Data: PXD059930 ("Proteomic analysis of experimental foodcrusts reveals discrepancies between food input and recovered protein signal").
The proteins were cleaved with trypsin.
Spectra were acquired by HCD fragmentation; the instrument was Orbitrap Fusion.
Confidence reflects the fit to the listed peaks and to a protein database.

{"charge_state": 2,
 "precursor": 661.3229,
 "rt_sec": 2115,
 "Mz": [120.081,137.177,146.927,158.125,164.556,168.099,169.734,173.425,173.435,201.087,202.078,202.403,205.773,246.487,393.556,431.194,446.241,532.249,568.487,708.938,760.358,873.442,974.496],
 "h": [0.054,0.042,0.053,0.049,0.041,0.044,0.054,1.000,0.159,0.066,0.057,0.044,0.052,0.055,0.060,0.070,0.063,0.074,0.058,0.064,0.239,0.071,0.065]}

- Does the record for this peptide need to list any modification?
  No, none.

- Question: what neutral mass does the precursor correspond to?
  With 1.00728 as the proton mass, (m/z − 1.00728) × 2 = 1320.631 Da.

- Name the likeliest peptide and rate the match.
  EAFTIIDQNRD (0.99)

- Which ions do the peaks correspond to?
  imm(F) = 120.08, b2 = 201.09, b4-H2O = 431.19, y4 = 532.25, y6 = 760.36, y7 = 873.44, y8 = 974.50

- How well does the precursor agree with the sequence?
  Error in ppm: +0.2 (calculated m/z 661.3228).